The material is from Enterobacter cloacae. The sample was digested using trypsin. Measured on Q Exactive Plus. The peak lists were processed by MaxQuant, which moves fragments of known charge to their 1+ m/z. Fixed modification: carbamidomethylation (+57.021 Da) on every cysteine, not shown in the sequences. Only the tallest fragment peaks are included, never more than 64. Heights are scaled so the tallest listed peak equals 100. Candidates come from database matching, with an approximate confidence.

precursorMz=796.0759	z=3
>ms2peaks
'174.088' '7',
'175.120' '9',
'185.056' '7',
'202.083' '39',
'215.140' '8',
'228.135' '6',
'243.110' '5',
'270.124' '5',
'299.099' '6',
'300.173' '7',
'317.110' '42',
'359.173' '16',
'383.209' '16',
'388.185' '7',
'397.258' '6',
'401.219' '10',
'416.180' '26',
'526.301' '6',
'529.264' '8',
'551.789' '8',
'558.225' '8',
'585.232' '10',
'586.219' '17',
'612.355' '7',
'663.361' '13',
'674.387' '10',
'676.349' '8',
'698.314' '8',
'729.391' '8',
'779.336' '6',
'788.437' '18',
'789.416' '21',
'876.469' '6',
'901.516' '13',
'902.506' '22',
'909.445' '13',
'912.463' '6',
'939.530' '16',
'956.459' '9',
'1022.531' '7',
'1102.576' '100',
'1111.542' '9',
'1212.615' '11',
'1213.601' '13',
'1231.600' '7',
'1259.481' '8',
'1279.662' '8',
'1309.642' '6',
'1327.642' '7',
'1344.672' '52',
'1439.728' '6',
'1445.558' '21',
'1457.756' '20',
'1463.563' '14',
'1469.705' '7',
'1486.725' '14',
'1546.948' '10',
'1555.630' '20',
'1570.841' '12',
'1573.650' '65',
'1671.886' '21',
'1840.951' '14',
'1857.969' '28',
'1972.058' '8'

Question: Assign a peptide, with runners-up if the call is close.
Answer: NSDVLWTIINQPENVHEHIK
Conf.: very high

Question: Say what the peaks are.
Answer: 397.258 (y3); 526.301 (y4); 663.361 (y5); 876.469 (y7); 1102.576 (y9); 551.789 (y9++); 1344.672 (y11); 1457.756 (y12); 1570.841 (y13); 1671.886 (y14); 1857.969 (y15); 202.083 (b2); 317.110 (b3); 416.180 (b4); 529.264 (b5); 1212.615 (y10-H2O); 1213.601 (y10-NH3); 1327.642 (y11-NH3); 1840.951 (y15-NH3); 185.056 (b2-NH3); 299.099 (b3-H2O); 698.314 (b6-NH3); 174.088 (a2); 388.185 (a4); 215.140 (int TI); 228.135 (int IN); 243.110 (int NQ); 300.173 (int LW); 383.209 (int LWT-H2O); 401.219 (int LWT)

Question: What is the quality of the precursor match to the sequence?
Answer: Calc. m/z 796.0765, error -0.8 ppm.

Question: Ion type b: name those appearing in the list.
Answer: b2, b3, b4 and b5.